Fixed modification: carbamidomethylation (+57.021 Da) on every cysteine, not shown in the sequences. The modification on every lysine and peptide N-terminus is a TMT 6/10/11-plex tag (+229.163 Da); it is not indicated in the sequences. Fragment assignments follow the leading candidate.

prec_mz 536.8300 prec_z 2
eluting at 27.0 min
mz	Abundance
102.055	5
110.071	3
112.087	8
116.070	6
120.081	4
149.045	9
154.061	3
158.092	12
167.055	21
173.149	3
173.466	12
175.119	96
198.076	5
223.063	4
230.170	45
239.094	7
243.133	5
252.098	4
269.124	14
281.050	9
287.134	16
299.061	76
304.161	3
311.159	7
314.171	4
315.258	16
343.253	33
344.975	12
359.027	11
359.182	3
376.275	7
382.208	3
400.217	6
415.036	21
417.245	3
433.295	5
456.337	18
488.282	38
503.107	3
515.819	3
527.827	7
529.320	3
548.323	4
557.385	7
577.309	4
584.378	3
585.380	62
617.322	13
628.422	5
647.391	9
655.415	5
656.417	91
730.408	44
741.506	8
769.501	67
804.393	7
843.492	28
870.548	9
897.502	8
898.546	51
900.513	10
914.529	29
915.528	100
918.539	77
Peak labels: 175.119 (y1); 304.161 (y2); 417.245 (y3); 488.282 (y4); 617.322 (y5); 730.408 (y6); 343.253 (b1); 456.337 (b2); 585.380 (b3); 656.417 (b4); 769.501 (b5); 898.546 (b6); 158.092 (y1-NH3); 287.134 (y2-NH3); 400.217 (y3-NH3); 315.258 (a1); 557.385 (a3); 628.422 (a4); 741.506 (a5); 870.548 (a6); 527.827 (p-H2O^2); 243.133 (internal-LE); 314.171 (internal-LEA); 102.055 (immonium E); 112.087 (immonium R-NH3); 230.170 (whole tag)
Top hit: LLEALER (confidence 0.99)
Modified residues: only the fixed ones; Elemental formula: C45[13C]4H86N11[15N]O14; Theoretical neutral mass: 1071.6491 Da; Precursor mass error: -3.4 ppm; Backbone bonds with an ion: 6 of 6; Measured neutral mass: 1071.645 Da; Order not shown by the fragments: none

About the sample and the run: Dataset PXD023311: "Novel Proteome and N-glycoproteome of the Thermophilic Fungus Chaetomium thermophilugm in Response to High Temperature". In terms of species, the sample is from Thermochaetoides thermophila. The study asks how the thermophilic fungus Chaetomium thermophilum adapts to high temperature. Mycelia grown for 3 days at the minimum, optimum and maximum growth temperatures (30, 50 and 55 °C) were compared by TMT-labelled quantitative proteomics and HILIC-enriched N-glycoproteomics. Experimental condition: strain: CGMCC 3.17990; material: mycelium; medium: CCM medium; time: 3 days growth; temperature: 30, 50 and 55 °C mixed in one TMT set; fraction: 1. Enzymatic digestion was performed using trypsin. The instrument was Q Exactive Plus, and the fragmentation method was HCD.